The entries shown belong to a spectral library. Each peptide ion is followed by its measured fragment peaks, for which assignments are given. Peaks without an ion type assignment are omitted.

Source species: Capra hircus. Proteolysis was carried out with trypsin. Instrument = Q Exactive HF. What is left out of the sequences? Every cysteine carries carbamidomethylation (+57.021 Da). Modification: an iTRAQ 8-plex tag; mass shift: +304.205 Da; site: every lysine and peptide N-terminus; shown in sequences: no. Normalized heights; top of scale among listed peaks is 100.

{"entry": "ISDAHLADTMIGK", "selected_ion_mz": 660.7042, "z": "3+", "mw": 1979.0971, "mz": [104.053, 110.071, 181.109, 209.103, 251.151, 305.209, 322.183, 390.296, 414.728, 418.292, 451.314, 471.269, 505.324, 506.788, 508.336, 564.302, 605.820, 614.826, 620.350, 621.424, 663.394, 691.389, 752.453, 800.456, 828.452, 853.509, 968.530, 1039.568], "intensity": [2.0, 100.0, 2.3, 3.9, 1.5, 8.0, 1.4, 2.2, 27.1, 10.6, 9.7, 7.8, 3.2, 5.6, 12.8, 12.9, 6.5, 3.3, 23.3, 3.0, 4.0, 39.6, 2.3, 3.0, 7.2, 2.5, 1.7, 3.7], "ion": ["immonium M", "immonium H", "internal AH-CO", "internal AH", "internal HL", "cleaved tag", "internal AHL", "a1", "b5^2+", "b1", "y1", "b6^2+", "b2", "b7^2+", "y2", "b8^2+", "b9-H2O^2+", "b9^2+", "b3", "y3", "a4", "b4", "y4", "a5", "b5", "y5", "y6", "y7"]}
Estimated confidence: 0.99

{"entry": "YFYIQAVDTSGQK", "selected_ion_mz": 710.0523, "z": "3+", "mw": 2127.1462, "mz": [101.071, 136.076, 143.118, 145.061, 171.077, 171.113, 172.108, 187.108, 189.088, 199.073, 200.103, 215.102, 217.082, 242.150, 249.160, 277.155, 299.172, 305.209, 440.277, 451.314, 468.272, 546.294, 562.349, 579.376, 587.343, 615.340, 636.395, 723.427, 750.410, 778.404, 824.475, 891.494, 939.500, 1019.548, 1090.588], "intensity": [33.8, 68.8, 9.5, 2.6, 7.6, 4.2, 6.0, 5.0, 9.6, 4.7, 5.9, 6.1, 6.9, 13.0, 4.0, 3.1, 3.7, 18.7, 11.5, 42.3, 61.0, 4.2, 6.1, 5.1, 18.4, 86.9, 22.1, 16.2, 23.7, 100.0, 8.3, 29.8, 11.1, 15.2, 8.3], "ion": ["immonium Q", "immonium Y", "internal AV-CO", "internal SG", "internal TS-H2O", "internal AV", "internal QA-CO", "internal VD-CO", "internal TS", "internal DT-H2O", "internal QA", "internal VD", "internal DT", "internal IQ", "internal YI-CO", "internal YI", "internal QAV", "cleaved tag", "a1", "y1", "b1", "y8-H2O^2+", "y2-NH3", "y2", "a2", "b2", "y3", "y4", "a3", "b3", "y5", "b4", "y6", "b5", "b6"]}
Estimated confidence: 0.99